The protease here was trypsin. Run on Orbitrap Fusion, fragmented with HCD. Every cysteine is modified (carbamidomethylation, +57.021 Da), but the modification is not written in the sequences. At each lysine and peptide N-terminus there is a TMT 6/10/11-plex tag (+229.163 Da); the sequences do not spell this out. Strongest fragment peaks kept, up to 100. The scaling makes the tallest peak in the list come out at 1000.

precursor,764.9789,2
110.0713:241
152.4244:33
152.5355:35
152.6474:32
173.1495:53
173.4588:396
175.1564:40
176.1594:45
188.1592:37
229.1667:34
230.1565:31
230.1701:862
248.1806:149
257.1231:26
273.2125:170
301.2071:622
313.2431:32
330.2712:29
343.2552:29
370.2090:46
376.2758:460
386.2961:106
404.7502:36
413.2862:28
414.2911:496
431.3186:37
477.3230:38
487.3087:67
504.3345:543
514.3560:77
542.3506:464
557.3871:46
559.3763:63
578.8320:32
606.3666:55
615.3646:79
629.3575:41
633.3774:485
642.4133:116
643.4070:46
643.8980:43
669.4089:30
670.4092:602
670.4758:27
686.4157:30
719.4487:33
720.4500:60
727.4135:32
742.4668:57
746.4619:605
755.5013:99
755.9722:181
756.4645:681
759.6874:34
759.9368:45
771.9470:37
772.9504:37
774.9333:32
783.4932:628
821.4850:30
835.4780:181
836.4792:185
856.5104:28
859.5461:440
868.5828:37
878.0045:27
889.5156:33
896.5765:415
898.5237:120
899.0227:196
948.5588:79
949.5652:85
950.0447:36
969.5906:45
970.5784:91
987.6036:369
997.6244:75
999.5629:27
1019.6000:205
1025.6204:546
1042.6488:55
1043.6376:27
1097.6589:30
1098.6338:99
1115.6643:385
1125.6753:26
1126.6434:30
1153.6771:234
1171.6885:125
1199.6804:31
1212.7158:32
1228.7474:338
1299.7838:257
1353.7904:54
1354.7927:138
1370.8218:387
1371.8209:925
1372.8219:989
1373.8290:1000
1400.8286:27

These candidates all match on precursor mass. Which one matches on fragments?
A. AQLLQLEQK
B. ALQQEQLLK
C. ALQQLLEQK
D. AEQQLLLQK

Final answer: C, ALQQLLEQK.

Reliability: 99%
Ion assignments: y1 = 376.2758; y2 = 504.3345; y3 = 633.3774; y4 = 746.4619; y5 = 859.5461; y6 = 987.6036; y7 = 1115.6643; y8 = 1228.7474; b1 = 301.2071; b2 = 414.2911; b3 = 542.3506; b4 = 670.4092; b5 = 783.4932; b6 = 896.5765; b7 = 1025.6204; b8 = 1153.6771; y2-NH3 = 487.3087; y3-H2O = 615.3646; y6-H2O = 969.5906; y6-NH3 = 970.5784; y7-H2O = 1097.6589; y7-NH3 = 1098.6338; y8-NH3²⁺ = 606.3666; a1 = 273.2125; a2 = 386.2961; a3 = 514.3560; a4 = 642.4133; a5 = 755.5013; a6 = 868.5828; a7 = 997.6244; prec-H2O²⁺ = 755.9722; prec-NH3²⁺ = 756.4645; int QQ = 257.1231; int LQQ = 370.2090; intact tag = 230.1701